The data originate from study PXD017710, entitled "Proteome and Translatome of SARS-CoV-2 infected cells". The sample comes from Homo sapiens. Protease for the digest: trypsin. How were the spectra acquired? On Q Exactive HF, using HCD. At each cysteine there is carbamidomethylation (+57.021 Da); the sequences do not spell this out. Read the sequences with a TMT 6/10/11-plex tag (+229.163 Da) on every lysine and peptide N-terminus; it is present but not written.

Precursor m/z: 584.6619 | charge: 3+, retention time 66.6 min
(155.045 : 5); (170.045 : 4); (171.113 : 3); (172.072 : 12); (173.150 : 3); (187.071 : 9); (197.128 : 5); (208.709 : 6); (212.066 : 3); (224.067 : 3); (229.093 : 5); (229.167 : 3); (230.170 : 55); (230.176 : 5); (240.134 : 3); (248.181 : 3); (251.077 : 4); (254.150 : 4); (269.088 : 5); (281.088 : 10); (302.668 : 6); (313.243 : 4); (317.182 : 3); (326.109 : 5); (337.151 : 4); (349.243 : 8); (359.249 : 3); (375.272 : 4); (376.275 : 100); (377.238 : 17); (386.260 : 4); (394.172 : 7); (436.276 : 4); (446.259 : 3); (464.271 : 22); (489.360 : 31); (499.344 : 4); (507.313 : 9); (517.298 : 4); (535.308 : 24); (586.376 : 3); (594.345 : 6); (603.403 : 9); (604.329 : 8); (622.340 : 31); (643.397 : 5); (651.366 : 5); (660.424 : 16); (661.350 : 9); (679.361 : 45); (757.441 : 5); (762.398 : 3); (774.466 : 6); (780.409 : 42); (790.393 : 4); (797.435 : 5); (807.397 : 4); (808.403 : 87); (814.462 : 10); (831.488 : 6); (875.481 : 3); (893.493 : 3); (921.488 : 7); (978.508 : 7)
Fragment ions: 376.28 -> y_1, 489.36 -> y_2, 603.40 -> y_3, 660.42 -> y_4, 774.47 -> y_5, 831.49 -> y_6, 377.24 -> b_1, 464.27 -> b_2, 535.31 -> b_3, 622.34 -> b_4, 679.36 -> b_5, 808.40 -> b_6, 921.49 -> b_7, 978.51 -> b_8, 359.25 -> y_1-NH3, 586.38 -> y_3-NH3, 643.40 -> y_4-NH3, 757.44 -> y_5-NH3, 814.46 -> y_6-NH3, 446.26 -> b_2-H2O, 517.30 -> b_3-H2O, 604.33 -> b_4-H2O, 661.35 -> b_5-H2O, 790.39 -> b_6-H2O, 349.24 -> a_1, 436.28 -> a_2, 507.31 -> a_3, 594.35 -> a_4, 651.37 -> a_5, 780.41 -> a_6, 893.49 -> a_7, 171.11 -> internal-LG, 172.07 -> internal-GN, 187.07 -> internal-GE, 229.09 -> internal-GNG, 230.17 -> tag ion
Possible peptides:
- FSASGELGNGNIK, probability 99%
Modifications: only the fixed ones; Theoretical neutral mass: 1750.9619 Da; Explained intensity: 84%; From protein: Proliferating cell nuclear antigen (PCNA, P12004); Residues: 169-181; Protein's organism: Homo sapiens; Precursor neutral mass: 1750.964 Da; Order not shown by the fragments: none